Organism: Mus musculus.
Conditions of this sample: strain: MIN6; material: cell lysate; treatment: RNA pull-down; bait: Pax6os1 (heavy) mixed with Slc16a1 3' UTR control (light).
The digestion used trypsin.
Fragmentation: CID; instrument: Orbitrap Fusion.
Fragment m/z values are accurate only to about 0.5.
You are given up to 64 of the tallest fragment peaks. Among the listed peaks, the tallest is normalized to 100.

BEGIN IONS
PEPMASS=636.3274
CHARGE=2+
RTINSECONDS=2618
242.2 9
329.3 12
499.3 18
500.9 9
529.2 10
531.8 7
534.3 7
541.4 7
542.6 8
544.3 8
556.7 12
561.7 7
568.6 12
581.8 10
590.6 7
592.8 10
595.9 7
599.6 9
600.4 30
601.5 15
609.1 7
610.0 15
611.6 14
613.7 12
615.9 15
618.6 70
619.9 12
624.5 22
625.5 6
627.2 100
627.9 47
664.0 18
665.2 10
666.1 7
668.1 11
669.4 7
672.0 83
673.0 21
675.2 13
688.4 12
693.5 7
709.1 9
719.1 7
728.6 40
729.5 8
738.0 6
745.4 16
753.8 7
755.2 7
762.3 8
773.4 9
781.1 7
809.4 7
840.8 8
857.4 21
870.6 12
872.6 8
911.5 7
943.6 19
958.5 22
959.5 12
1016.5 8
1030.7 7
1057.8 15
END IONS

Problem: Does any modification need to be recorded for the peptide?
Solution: Yes: a heavy SILAC label on R12.

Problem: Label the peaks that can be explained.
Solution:
y2: 242.2
y3: 329.3
y5: 499.3
b5: 544.3
y6: 600.4
y6 isotope: 601.5
precursor-H2O++: 627.2
y7: 728.6
y7 isotope: 729.5
b7: 773.4
y8: 857.4
b9: 943.6
y9: 958.5
y9 isotope: 959.5
b10: 1030.7
y10: 1057.8

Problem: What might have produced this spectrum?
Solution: VDVTEQTGLSGR[Label:13C(6)15N(4)]
ID confidence: 99%